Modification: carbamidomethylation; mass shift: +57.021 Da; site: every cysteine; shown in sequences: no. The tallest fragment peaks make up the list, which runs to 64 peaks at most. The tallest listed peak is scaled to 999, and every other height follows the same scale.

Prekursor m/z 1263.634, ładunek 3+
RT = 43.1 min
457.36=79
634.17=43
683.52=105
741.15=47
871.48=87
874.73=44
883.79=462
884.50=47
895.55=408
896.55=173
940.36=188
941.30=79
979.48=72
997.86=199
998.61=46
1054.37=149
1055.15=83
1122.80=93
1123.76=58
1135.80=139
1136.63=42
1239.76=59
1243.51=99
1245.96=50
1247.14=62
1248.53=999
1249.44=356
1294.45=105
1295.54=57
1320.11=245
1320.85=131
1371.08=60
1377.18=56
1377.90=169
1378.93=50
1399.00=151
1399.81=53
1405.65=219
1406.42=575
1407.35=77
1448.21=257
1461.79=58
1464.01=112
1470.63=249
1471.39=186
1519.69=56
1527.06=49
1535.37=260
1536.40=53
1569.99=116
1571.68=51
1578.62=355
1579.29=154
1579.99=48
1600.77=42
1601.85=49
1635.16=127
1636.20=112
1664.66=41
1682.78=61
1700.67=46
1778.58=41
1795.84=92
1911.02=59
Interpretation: VEYELSEEGDE[Methyl]PQYLDLPSTATSVNIPDLLPGRK (80%); or VEYELSEEGD[Methyl]EPQYLDLPSTATSVNIPDLLPGRK (10%)
Too few site-determining ions to place the modification firmly.
Precursor neutral mass: 3787.880 Da
Interpreted peaks for the leading candidate: 1248.53 is y23++, 883.79 is y17++, 895.55 is y8, 1578.62 is y29++, 1470.63 is y27++, 1320.11 is y24++, 1405.65 is y26++, 997.86 is y19++, 940.36 is y18++, 896.55 is y8 iso1, 1054.37 is y20++, 1135.80 is y21++, 1635.16 is y30++, 1294.45 is b11, 683.52 is y6, 1122.80 is y10, 1795.84 is b15, 457.36 is y4, 979.48 is b8, 1682.78 is b14, 1911.02 is b16, 1123.76 is y10 iso1, 1295.54 is b11 iso1, 1377.18 is y25++, 1519.69 is b13, 741.15 is y14++, 634.17 is b5, 1664.66 is b14-H2O

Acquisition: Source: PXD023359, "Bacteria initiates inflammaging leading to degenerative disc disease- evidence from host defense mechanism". Species: Homo sapiens. Recorded for this sample: clinical group: herniated disc. enzyme=trypsin. Fragmentation was carried out by CID, with LTQ Orbitrap Velos as the instrument. Fragments were measured at unit resolution, so match them within 0.5 m/z.